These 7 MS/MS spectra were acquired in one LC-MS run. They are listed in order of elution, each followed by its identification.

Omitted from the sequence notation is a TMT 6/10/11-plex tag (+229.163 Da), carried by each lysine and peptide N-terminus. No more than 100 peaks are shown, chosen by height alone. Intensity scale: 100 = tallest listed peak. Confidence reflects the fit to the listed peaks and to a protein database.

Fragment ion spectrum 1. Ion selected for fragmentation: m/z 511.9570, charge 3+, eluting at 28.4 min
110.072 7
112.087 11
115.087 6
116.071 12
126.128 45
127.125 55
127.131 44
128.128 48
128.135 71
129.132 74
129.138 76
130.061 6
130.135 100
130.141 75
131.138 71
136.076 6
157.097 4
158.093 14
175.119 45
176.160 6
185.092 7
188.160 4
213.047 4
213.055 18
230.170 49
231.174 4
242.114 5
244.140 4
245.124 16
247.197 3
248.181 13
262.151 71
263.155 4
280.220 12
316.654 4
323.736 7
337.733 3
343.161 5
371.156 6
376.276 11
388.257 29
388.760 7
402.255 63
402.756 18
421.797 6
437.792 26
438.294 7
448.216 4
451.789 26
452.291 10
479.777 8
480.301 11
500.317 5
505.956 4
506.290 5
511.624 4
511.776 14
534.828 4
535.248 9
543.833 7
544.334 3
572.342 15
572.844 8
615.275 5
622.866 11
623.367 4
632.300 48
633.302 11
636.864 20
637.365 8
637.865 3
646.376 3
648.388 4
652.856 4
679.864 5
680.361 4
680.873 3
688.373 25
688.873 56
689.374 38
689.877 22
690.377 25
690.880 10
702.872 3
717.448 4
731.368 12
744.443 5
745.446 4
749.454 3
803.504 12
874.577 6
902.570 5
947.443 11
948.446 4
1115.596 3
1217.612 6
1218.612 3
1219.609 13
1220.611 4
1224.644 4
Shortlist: {"KSEVPSGESR": "firm, 99%"}
Mods: only the fixed ones
Elemental formula: C59[13C]8H114N16[15N]2O22
Precursor error: -4.7 ppm
Protein: Eukaryotic translation initiation factor 3 subunit C (EIF3C, F6Z4N9)
Protein positions: 200-209
Protein's organism: Equus caballus
Neutral mass: 1532.849 Da
Ion assignments: 112.087: immonium R-NH3, 126.128: tag reporter, 127.125: tag reporter, 127.131: tag reporter, 128.128: tag reporter, 128.135: tag reporter, 129.132: tag reporter, 129.138: tag reporter, 130.135: tag reporter, 130.141: tag reporter, 131.138: tag reporter, 157.097: int(PS-CO), 158.093: y1-NH3, 175.119: y1, 185.092: int(PS), 230.170: tag ion, 231.174: tag ion isotope, 242.114: int(PSG), 244.140: y2-H2O, 245.124: y2-NH3, 262.151: y2, 263.155: y2 isotope, 316.654: y6++, 337.733: b2++, 371.156: int(PSGE), 402.255: b3++, 402.756: b3++ isotope, 448.216: y4, 451.789: b4++, 452.291: b4++ isotope, 500.317: b5++, 505.956: precursor-H2O+++, 506.290: precursor-H2O+++ isotope, 534.828: b6-H2O++, 535.248: y5, 543.833: b6++, 544.334: b6++ isotope, 572.342: b7++, 572.844: b7++ isotope, 615.275: y6-NH3, 632.300: y6, 633.302: y6 isotope, 636.864: b8++, 637.365: b8++ isotope, 637.865: b8++ 2nd isotope, 731.368: y7, 803.504: b3, 874.577: a4, 902.570: b4, 947.443: y9, 948.446: y9 isotope

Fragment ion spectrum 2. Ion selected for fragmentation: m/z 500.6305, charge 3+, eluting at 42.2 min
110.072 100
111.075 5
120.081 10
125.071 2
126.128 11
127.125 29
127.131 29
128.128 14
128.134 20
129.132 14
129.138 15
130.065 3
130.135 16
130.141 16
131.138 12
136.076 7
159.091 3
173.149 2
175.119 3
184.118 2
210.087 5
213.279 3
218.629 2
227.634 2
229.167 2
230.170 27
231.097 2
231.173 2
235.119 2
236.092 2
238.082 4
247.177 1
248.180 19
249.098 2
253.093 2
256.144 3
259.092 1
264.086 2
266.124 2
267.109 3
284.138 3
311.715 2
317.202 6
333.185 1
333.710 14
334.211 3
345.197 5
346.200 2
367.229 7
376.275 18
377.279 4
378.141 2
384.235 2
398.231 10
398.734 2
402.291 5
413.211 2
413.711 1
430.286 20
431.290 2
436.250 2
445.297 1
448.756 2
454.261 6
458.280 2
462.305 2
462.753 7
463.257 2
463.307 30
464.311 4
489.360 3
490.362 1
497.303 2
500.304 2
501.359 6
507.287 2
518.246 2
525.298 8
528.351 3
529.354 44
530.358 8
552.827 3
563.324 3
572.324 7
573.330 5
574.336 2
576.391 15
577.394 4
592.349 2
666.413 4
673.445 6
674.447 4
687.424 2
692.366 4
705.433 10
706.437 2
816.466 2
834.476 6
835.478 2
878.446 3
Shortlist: {"SIVHEEISK": "firm, 99%"}
Mods: only the fixed ones
Elemental formula: C61[13C]8H116N14[15N]2O20
Precursor error: -4.3 ppm
Protein: Titin (TTN, A0A5F5PKC5)
Protein positions: 33954-33962
Protein's organism: Equus caballus
Neutral mass: 1498.870 Da
Ion assignments: 110.072: immonium H, 111.075: immonium H isotope, 126.128: tag reporter, 127.125: tag reporter, 127.131: tag reporter, 128.128: tag reporter, 128.134: tag reporter, 129.132: tag reporter, 129.138: tag reporter, 130.135: tag reporter, 130.141: tag reporter, 131.138: tag reporter, 230.170: tag ion, 231.097: int(EE-CO), 231.173: tag ion isotope, 249.098: int(HE-H2O), 259.092: int(EE), 267.109: int(HE), 317.202: b1, 333.710: b4++, 334.211: b4++ isotope, 376.275: y1, 377.279: y1 isotope, 398.231: b5++, 398.734: b5++ isotope, 402.291: a2, 430.286: b2, 431.290: b2 isotope, 445.297: y2-H2O, 462.753: b6++, 463.257: b6++ isotope, 463.307: y2, 464.311: y2 isotope, 529.354: b3, 530.358: b3 isotope, 576.391: y3, 577.394: y3 isotope, 592.349: y8++, 666.413: b4, 687.424: y4-H2O, 705.433: y4, 706.437: y4 isotope, 816.466: y5-H2O, 834.476: y5, 835.478: y5 isotope

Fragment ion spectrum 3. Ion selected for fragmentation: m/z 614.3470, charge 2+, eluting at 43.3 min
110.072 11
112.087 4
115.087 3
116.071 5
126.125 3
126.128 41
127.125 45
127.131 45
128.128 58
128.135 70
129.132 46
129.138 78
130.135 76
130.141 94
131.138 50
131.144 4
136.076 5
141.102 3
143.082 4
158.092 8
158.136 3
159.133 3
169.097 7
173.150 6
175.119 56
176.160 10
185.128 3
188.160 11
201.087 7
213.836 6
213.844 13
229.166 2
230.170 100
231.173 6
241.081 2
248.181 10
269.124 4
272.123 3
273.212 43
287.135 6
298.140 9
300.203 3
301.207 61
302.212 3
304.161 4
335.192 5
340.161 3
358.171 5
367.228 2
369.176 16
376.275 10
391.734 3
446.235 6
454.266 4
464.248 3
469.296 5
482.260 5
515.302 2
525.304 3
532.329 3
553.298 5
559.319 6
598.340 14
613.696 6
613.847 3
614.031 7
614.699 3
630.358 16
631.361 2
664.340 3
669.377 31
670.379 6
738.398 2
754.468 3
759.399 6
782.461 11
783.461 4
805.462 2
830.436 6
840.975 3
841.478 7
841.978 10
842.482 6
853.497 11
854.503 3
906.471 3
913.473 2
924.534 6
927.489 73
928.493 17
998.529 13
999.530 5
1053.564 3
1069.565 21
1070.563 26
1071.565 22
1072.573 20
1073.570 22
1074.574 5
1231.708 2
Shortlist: {"APAEALAAER": "firm, 99%"}
Mods: only the fixed ones
Elemental formula: C50[13C]4H91N14[15N]O17
Precursor error: -2.2 ppm
Protein: Lon protease homolog, mitochondrial (LONP1, A0A9L0SRM0)
Protein positions: 933-942
Protein's organism: Equus caballus
Neutral mass: 1226.679 Da
Ion assignments: 112.087: immonium R-NH3, 115.087: int(AA-CO), 126.125: tag reporter, 126.128: tag reporter, 127.125: tag reporter, 127.131: tag reporter, 128.128: tag reporter, 128.135: tag reporter, 129.132: tag reporter, 129.138: tag reporter, 130.135: tag reporter, 130.141: tag reporter, 131.138: tag reporter, 131.144: tag reporter, 141.102: int(PA-CO), 143.082: int(AA), 158.092: y1-NH3, 169.097: int(PA), 175.119: y1, 185.128: int(AL), 201.087: int(AE), 230.170: tag ion, 231.173: tag ion isotope, 272.123: int(AEA), 273.212: a1, 287.135: y2-NH3, 298.140: int(PAE), 301.207: b1, 302.212: b1 isotope, 304.161: y2, 358.171: y3-NH3, 369.176: int(PAEA), 446.235: y4, 464.248: y9++, 469.296: b3, 482.260: int(PAEAL), 553.298: int(PAEALA), 559.319: y5, 598.340: b4, 630.358: y6, 631.361: y6 isotope, 669.377: b5, 670.379: b5 isotope, 754.468: a6, 759.399: y7, 782.461: b6, 783.461: b6 isotope, 830.436: y8, 853.497: b7, 854.503: b7 isotope, 924.534: b8, 927.489: y9, 928.493: y9 isotope

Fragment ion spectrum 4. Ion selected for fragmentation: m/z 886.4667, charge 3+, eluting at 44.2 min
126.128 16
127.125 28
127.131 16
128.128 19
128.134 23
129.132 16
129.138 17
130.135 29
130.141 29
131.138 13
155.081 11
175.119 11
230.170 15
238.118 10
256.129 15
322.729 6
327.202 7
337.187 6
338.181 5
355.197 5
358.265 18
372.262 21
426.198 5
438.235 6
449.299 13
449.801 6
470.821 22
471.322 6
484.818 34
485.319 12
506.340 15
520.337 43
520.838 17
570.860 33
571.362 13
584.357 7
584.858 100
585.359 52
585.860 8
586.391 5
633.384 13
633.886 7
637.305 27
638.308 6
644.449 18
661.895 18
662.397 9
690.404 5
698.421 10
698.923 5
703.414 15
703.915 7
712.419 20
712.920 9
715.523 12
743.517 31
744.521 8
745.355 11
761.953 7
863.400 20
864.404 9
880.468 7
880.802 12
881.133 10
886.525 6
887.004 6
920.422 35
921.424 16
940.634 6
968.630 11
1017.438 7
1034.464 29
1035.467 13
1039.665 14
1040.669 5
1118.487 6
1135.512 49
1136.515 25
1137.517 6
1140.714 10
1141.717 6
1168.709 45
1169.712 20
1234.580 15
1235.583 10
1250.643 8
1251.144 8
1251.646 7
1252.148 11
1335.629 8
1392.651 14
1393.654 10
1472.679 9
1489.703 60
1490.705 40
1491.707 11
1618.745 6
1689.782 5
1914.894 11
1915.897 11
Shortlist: {"GKVPGAAEPGTVTNGPEGQNYR": "firm, 99%"}
Mods: only the fixed ones
Elemental formula: C109[13C]8H187N31[15N]2O37
Precursor error: -7.2 ppm
Protein: Myozenin 3 (MYOZ3, F7CA91)
Protein positions: 110-131
Protein's organism: Equus caballus
Neutral mass: 2656.378 Da
Ion assignments: 126.128: tag reporter, 127.125: tag reporter, 127.131: tag reporter, 128.128: tag reporter, 128.134: tag reporter, 129.132: tag reporter, 129.138: tag reporter, 130.135: tag reporter, 130.141: tag reporter, 131.138: tag reporter, 155.081: int(PG), 175.119: y1, 230.170: tag ion, 238.118: int(PGT-H2O), 256.129: int(PGT), 322.729: b2++, 338.181: y2, 355.197: int(PGTV), 372.262: b3++, 426.198: int(PGAAE), 449.299: b5++, 449.801: b5++ isotope, 484.818: b6++, 485.319: b6++ isotope, 520.337: b7++, 520.838: b7++ isotope, 584.858: b8++, 585.359: b8++ isotope, 585.860: b8++ 2nd isotope, 633.384: b9++, 633.886: b9++ isotope, 637.305: y5, 638.308: y5 isotope, 644.449: b2, 661.895: b10++, 662.397: b10++ isotope, 703.414: b11-H2O++, 703.915: b11-H2O++ isotope, 712.419: b11++, 712.920: b11++ isotope, 715.523: a3, 743.517: b3, 744.521: b3 isotope, 745.355: y14++, 761.953: b12++, 863.400: y7, 864.404: y7 isotope, 880.468: precursor-H2O+++, 880.802: precursor-H2O+++ isotope, 881.133: precursor-H2O+++ 2nd isotope, 920.422: y8, 921.424: y8 isotope, 940.634: a6, 968.630: b6, 1017.438: y9-NH3, 1034.464: y9, 1035.467: y9 isotope, 1039.665: b7, 1040.669: b7 isotope, 1118.487: y10-NH3, 1135.512: y10, 1136.515: y10 isotope, 1137.517: y10 2nd isotope, 1140.714: a8, 1141.717: a8 isotope, 1168.709: b8, 1169.712: b8 isotope, 1234.580: y11, 1235.583: y11 isotope, 1335.629: y12, 1392.651: y13, 1393.654: y13 isotope, 1472.679: y14-NH3, 1489.703: y14, 1490.705: y14 isotope, 1491.707: y14 2nd isotope, 1618.745: y15, 1689.782: y16, 1914.894: y19, 1915.897: y19 isotope

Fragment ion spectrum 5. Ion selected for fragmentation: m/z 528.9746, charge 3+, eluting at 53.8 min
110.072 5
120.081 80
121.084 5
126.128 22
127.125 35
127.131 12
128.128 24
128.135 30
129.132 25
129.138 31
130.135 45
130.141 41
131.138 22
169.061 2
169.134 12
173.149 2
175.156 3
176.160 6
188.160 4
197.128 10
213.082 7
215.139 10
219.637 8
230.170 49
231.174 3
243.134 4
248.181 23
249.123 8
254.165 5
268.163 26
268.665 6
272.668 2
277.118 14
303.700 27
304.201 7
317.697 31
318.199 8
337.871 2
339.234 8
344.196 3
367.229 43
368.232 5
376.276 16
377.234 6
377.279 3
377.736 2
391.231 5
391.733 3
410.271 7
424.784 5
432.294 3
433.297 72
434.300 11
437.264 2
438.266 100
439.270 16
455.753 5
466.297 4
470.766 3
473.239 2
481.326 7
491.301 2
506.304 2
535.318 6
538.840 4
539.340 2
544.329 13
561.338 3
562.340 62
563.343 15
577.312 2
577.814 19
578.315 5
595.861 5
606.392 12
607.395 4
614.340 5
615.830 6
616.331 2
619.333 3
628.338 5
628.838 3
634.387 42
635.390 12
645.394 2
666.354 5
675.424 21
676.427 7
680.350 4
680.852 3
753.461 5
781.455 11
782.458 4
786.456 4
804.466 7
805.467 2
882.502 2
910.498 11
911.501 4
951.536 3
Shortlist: {"HAPVFELEGK": "firm, 99%"}
Mods: only the fixed ones
Elemental formula: C68[13C]8H119N15[15N]2O19
Precursor error: -3.6 ppm
Protein: RNA-binding protein 24 (CAP2, A0A5F5PW32)
Protein positions: 437-446
Protein's organism: Equus caballus
Neutral mass: 1583.902 Da
Ion assignments: 110.072: immonium H, 120.081: immonium F, 121.084: immonium F isotope, 126.128: tag reporter, 127.125: tag reporter, 127.131: tag reporter, 128.128: tag reporter, 128.135: tag reporter, 129.132: tag reporter, 129.138: tag reporter, 130.135: tag reporter, 130.141: tag reporter, 131.138: tag reporter, 169.134: int(PV-CO), 197.128: int(PV), 215.139: int(EL-CO), 219.637: b2++, 230.170: tag ion, 231.174: tag ion isotope, 243.134: int(EL), 249.123: int(FE-CO), 268.163: b3++, 268.665: b3++ isotope, 272.668: y3-H2O++, 277.118: int(FE), 317.697: b4++, 318.199: b4++ isotope, 339.234: a1, 344.196: int(PVF), 367.229: b1, 368.232: b1 isotope, 376.276: y1, 377.279: y1 isotope, 391.231: b5++, 391.733: b5++ isotope, 410.271: a2, 433.297: y2, 434.300: y2 isotope, 438.266: b2, 439.270: b2 isotope, 455.753: b6++, 473.239: int(PVFE), 535.318: b3, 544.329: y3-H2O, 562.340: y3, 563.343: y3 isotope, 606.392: a4, 607.395: a4 isotope, 634.387: b4, 635.390: b4 isotope, 675.424: y4, 676.427: y4 isotope, 753.461: a5, 781.455: b5, 782.458: b5 isotope, 786.456: y5-H2O, 804.466: y5, 805.467: y5 isotope, 882.502: a6, 910.498: b6, 911.501: b6 isotope, 951.536: y6

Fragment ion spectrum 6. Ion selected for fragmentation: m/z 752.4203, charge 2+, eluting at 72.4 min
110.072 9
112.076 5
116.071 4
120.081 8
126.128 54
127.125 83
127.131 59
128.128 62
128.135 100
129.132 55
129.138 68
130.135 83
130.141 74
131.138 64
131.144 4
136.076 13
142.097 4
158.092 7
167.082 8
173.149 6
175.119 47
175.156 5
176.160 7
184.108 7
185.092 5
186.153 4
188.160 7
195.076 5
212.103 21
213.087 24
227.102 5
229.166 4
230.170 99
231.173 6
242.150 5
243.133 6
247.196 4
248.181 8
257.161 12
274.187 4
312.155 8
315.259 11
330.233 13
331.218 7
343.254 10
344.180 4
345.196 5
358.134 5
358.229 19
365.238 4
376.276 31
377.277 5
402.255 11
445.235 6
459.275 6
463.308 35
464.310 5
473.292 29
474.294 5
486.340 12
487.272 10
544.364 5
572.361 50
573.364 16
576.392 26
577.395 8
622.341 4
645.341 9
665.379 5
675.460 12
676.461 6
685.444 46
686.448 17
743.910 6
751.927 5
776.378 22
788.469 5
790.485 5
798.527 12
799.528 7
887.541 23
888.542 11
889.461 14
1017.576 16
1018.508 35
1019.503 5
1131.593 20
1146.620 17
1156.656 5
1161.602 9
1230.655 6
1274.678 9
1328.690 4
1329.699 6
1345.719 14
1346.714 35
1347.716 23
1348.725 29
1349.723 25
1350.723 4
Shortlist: {"QEGTMLELVVR": "firm, 99%"}
Mods: only the fixed ones
Elemental formula: C62[13C]4H115N16[15N]O20S
Precursor error: -4.6 ppm
Protein: Obscurin (OBSCN, A0A9L0SKN7)
Protein positions: 3471-3481
Protein's organism: Equus caballus
Neutral mass: 1502.826 Da
Ion assignments: 126.128: tag reporter, 127.125: tag reporter, 127.131: tag reporter, 128.128: tag reporter, 128.135: tag reporter, 129.132: tag reporter, 129.138: tag reporter, 130.135: tag reporter, 130.141: tag reporter, 131.138: tag reporter, 131.144: tag reporter, 158.092: y1-NH3, 175.119: y1, 230.170: tag ion, 231.173: tag ion isotope, 257.161: y2-NH3, 274.187: y2, 330.233: a1, 358.229: b1, 459.275: a2, 486.340: y4, 487.272: b2, 645.341: b4, 743.910: precursor-NH3++, 776.378: b5, 889.461: b6, 1017.576: y9, 1018.508: b7, 1019.503: b7 isotope, 1131.593: b8, 1146.620: y10, 1230.655: b9

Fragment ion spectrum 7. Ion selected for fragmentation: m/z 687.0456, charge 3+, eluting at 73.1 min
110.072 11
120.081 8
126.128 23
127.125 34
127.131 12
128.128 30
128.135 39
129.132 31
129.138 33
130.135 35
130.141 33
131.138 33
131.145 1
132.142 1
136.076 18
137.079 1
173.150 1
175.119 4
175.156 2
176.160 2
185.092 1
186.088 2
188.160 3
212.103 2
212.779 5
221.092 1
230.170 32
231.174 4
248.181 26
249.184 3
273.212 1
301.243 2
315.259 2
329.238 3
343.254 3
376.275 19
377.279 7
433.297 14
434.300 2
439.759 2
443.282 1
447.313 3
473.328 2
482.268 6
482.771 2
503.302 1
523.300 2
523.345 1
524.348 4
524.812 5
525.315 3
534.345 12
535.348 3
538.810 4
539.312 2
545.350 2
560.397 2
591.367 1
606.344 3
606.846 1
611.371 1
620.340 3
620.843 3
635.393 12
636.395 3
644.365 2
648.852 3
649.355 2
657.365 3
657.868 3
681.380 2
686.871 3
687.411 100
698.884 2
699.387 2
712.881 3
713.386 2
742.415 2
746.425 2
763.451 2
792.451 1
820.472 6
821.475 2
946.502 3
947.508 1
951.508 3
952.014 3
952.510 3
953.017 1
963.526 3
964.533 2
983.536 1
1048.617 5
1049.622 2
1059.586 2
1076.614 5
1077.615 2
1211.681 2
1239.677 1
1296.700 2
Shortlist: {"LREMFGLYGQTTGK": "firm, 99%"}
Mods: only the fixed ones
Elemental formula: C87[13C]8H153N21[15N]2O25S
Precursor error: -9.1 ppm
Neutral mass: 2058.115 Da
Ion assignments: 120.081: immonium F, 126.128: tag reporter, 127.125: tag reporter, 127.131: tag reporter, 128.128: tag reporter, 128.135: tag reporter, 129.132: tag reporter, 129.138: tag reporter, 130.135: tag reporter, 130.141: tag reporter, 131.138: tag reporter, 131.145: tag reporter, 132.142: tag reporter isotope, 136.076: immonium Y, 137.079: immonium Y isotope, 186.088: int(GQ), 221.092: int(YG), 230.170: tag ion, 231.174: tag ion isotope, 315.259: a1, 343.254: b1, 376.275: y1, 377.279: y1 isotope, 433.297: y2, 434.300: y2 isotope, 482.268: b6++, 482.771: b6++ isotope, 534.345: y3, 535.348: y3 isotope, 538.810: b7++, 539.312: b7++ isotope, 611.371: b3-NH3, 620.340: b8++, 620.843: b8++ isotope, 635.393: y4, 636.395: y4 isotope, 648.852: b9++, 649.355: b9++ isotope, 681.380: precursor-NH3+++, 712.881: b10++, 713.386: b10++ isotope, 742.415: b4-NH3, 746.425: y5-NH3, 763.451: y5, 820.472: y6, 821.475: y6 isotope, 946.502: b6-NH3, 947.508: b6-NH3 isotope, 963.526: b6, 964.533: b6 isotope, 983.536: y7, 1048.617: a7, 1049.622: a7 isotope, 1059.586: b7-NH3, 1076.614: b7, 1077.615: b7 isotope, 1211.681: a8, 1239.677: b8, 1296.700: b9

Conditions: Biological source: Equus caballus. Conditions of this sample: strain: Warmblood; material: gluteus medius muscle; mixed groups: myofibrillar myopathy and control horses in one TMT10 set; extract: RIPA buffer protein extract, tryptic peptides. The digestion used trypsin. Spectrometer: Q Exactive HF.